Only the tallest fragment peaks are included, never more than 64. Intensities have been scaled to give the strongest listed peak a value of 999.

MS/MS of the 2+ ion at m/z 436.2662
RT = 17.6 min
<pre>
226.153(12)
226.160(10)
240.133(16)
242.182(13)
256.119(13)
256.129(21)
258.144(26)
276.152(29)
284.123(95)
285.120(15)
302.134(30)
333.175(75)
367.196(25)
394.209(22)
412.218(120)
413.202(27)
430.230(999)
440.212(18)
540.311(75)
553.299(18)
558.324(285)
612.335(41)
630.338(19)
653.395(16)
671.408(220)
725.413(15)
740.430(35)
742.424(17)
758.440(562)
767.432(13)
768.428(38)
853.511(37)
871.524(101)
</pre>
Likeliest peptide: LSLKPGEK
Confidence in the match: almost certain
Molecular formula: C39H70N10O12 | Calculated mass: 870.5175 Da | Mass error: +0.4 ppm | Matched intensity: 88% | Bond coverage: 7 of 7 | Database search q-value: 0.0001
Marked peaks:
<pre>
226.153(12) (int KP)
226.160(10) (?)
240.133(16) (?)
242.182(13) (?)
256.119(13) (?)
256.129(21) (?)
258.144(26) (y2-H2O)
276.152(29) (y2)
284.123(95) (int PGE)
285.120(15) (?)
302.134(30) (?)
333.175(75) (y3)
367.196(25) (?)
394.209(22) (?)
412.218(120) (y4-H2O)
413.202(27) (y4-NH3)
430.230(999) (y4)
440.212(18) (?)
540.311(75) (y5-H2O)
553.299(18) (?)
558.324(285) (y5)
612.335(41) (?)
630.338(19) (?)
653.395(16) (y6-H2O)
671.408(220) (y6)
725.413(15) (b7)
740.430(35) (y7-H2O)
742.424(17) (?)
758.440(562) (y7)
767.432(13) (?)
768.428(38) (?)
853.511(37) (?)
871.524(101) (precursor)
</pre>

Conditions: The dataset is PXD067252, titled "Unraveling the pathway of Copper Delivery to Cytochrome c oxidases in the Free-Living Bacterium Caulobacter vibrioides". Sample origin: Caulobacter vibrioides NA1000. Sample conditions: strain: NA1000; material: whole cells. Digestion enzyme: trypsin. Spectrometer: timsTOF Pro.